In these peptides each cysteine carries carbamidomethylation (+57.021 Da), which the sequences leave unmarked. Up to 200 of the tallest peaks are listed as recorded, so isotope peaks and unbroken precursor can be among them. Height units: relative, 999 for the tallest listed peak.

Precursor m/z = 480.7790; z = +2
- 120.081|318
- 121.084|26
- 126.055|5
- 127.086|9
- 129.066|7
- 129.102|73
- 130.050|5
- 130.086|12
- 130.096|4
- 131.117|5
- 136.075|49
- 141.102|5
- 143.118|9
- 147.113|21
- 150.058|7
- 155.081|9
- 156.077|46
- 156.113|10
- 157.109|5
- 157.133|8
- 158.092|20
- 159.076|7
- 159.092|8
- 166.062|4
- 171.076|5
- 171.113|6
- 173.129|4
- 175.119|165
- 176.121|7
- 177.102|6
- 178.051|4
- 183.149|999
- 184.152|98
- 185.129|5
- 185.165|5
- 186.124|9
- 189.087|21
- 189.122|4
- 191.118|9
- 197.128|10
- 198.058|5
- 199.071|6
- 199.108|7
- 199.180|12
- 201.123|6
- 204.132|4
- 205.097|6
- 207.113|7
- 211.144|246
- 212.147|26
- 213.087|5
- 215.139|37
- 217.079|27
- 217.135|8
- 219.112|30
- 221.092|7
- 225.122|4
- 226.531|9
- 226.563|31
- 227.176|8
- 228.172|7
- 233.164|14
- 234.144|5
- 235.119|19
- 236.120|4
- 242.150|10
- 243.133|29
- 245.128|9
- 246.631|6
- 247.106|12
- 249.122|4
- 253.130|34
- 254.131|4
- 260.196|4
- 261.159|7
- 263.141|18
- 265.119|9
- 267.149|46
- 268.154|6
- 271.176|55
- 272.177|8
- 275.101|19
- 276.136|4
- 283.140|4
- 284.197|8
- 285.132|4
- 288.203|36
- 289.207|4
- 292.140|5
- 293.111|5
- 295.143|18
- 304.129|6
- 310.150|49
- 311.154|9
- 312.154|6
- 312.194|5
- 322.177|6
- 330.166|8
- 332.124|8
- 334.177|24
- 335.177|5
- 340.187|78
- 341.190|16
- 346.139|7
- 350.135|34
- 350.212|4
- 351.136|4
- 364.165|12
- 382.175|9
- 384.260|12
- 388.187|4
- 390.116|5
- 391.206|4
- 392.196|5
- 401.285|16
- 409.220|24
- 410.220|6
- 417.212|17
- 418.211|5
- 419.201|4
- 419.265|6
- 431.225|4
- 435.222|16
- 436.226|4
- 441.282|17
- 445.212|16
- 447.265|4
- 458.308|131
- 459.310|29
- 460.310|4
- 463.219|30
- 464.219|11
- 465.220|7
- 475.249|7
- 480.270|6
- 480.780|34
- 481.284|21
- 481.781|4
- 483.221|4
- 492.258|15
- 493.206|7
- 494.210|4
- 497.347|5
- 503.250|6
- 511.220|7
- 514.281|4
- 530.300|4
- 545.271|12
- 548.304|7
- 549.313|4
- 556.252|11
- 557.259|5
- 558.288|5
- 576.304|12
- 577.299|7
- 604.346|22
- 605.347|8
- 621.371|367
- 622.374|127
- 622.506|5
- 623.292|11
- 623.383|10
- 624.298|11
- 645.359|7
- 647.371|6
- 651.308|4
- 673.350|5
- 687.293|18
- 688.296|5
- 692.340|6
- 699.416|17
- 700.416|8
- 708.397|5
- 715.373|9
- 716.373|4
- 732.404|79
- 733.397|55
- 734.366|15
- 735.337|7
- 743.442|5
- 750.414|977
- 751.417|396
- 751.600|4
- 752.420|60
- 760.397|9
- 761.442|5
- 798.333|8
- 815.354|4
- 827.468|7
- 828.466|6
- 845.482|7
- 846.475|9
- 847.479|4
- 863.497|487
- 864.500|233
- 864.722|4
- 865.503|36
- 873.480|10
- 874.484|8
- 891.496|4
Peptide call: PIEYGLIR
Est. probability: 99%
Molecular formula: C45H73N11O12
Monoisotopic mass: 959.5440 Da
Backbone bonds with an ion: 7 of 7
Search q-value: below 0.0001
Protein's organism: Fervidobacterium pennivorans
Termini: one end was not made by the enzyme
Peak annotations: y1 = 175.119, y2 = 288.203, y3 = 401.285, y4 = 458.308, y5 = 621.371, y6 = 750.414, y7 = 863.497, b2 = 211.144, b3 = 340.187, b4 = 503.250, b6 = 673.350, y1-H2O = 157.109, y1-NH3 = 158.092, y2-NH3 = 271.176, y3-NH3 = 384.260, y4-NH3 = 441.282, y5-NH3 = 604.346, y6-H2O = 732.404, y7-H2O = 845.482, y7-NH3 = 846.475, b3-H2O = 322.177, a2 = 183.149, a3 = 312.194, a6 = 645.359, precursor++ = 480.780, int(GL-CO) = 143.118, int(GL) = 171.113, int(LI-CO) = 199.180, int(IE-CO) = 215.139, int(YG) = 221.092, int(IE-H2O) = 225.122, int(LI) = 227.176, int(IE) = 243.133, int(EY-CO) = 265.119, int(EY-H2O) = 275.101, int(GLI) = 284.197, int(EY) = 293.111, int(EYG-H2O) = 332.124, int(YGL) = 334.177, int(EYG) = 350.135, int(IEYG) = 463.219, immonium Y = 136.075, y1 isotope = 176.121, a2 isotope = 184.152, b2 isotope = 212.147, y2-NH3 isotope = 272.177, y2 isotope = 289.207, int(YGL) isotope = 335.177, b3 isotope = 341.190, int(EYG) isotope = 351.136, y4 isotope = 459.310, y4 2nd isotope = 460.310, int(IEYG) isotope = 464.219, int(IEYG) 2nd isotope = 465.220, precursor++ isotope = 481.284, precursor++ 2nd isotope = 481.781, y5-NH3 isotope = 605.347, y5 isotope = 622.374, y5 2nd isotope = 623.383, y6 isotope = 751.417, y6 2nd isotope = 752.420, y7-NH3 isotope = 847.479, y7 isotope = 864.500, y7 2nd isotope = 865.503

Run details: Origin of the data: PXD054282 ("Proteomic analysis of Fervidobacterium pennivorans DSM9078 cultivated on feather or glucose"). Sample species: Fervidobacterium pennivorans DSM 9078. Protease for the digest: trypsin. MS/MS acquired on Orbitrap Exploris 480.